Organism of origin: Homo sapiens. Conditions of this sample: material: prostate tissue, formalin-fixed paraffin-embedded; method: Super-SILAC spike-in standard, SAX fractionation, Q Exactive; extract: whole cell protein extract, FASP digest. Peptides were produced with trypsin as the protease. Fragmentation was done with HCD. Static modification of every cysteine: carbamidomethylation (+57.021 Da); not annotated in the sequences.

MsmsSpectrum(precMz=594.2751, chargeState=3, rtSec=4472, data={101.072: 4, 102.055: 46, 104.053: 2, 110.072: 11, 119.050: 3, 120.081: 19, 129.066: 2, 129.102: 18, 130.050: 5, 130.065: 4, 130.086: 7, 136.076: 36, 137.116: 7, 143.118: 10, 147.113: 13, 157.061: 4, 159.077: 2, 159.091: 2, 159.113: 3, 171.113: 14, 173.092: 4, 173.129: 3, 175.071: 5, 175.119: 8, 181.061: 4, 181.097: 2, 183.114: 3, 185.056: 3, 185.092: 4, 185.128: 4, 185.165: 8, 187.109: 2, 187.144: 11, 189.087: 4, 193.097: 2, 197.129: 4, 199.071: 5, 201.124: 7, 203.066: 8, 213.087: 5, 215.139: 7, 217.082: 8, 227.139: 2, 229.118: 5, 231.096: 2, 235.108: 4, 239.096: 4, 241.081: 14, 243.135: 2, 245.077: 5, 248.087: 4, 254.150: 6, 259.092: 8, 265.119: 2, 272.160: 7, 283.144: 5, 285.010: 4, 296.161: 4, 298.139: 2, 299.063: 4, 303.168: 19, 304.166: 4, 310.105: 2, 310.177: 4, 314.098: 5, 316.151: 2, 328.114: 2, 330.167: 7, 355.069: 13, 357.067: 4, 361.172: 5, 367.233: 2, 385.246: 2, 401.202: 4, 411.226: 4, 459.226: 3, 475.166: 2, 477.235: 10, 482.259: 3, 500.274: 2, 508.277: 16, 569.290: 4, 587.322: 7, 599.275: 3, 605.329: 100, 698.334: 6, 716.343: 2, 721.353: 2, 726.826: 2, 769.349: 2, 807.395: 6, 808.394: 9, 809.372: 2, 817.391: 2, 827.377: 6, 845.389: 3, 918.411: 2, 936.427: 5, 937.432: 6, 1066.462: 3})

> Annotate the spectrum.
605.329 y_5; 102.055 imm(E); 136.076 imm(Y); 303.168 y_5^2; 129.102 y_1-18; 508.277 y_4; 241.081 int EE-18; 171.113 b_2; 147.113 y_1; 187.144 int TL-28; 143.118 a_2; 259.092 int EE; 203.066 int N(+0.98)S; 217.082 int SE; 272.160 b_3; 587.322 y_5-18; 130.086 y_1-17; 215.139 int TL; 330.167 int TLN(+0.98); 201.124 int LN(+0.98)-28; 698.334 b_7-18; 807.395 y_7; 827.377 b_8-18; 937.432 y_8 iso1; 254.150 b_3-18; 936.427 y_8; 199.071 int SE-18; 229.118 int LN(+0.98); 175.071 int N(+0.98)S-28; 213.087 int DP; 310.177 y_2; 569.290 b_6-18; 173.092 int AT; 197.129 int TL-18; 296.161 int PPT; 411.226 y_3; 185.092 int DP-28; 401.202 int ATLN(+0.98); 189.087 int SE-28; 482.259 b_5-18; 845.389 b_8; 185.056 int N(+0.98)S-18; 459.226 int PPTY; 231.096 int EE-28; 316.151 int LN(+0.98)S; 298.139 int LN(+0.98)S-18; 716.343 b_7; 385.246 b_4; 500.274 b_5; 817.391 a_8; 475.166 int SEEE; 265.119 int TY; 367.233 b_4-18

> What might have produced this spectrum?
VATLN(+0.98)SEEESDPPTYK
Confidence: confident, 99%

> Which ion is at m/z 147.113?
The m/z 147.113 peak is y_1, meaning the last residue (K), charge 1+.

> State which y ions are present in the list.
y1, y2, y3, y4, y5, y7 and y8.

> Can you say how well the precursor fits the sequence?
Using the theoretical m/z of 594.2756, one obtains an error of -0.9 ppm.

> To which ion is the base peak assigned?
m/z 605.329 is y_5: the last 5 residues (PPTYK), charge 1+.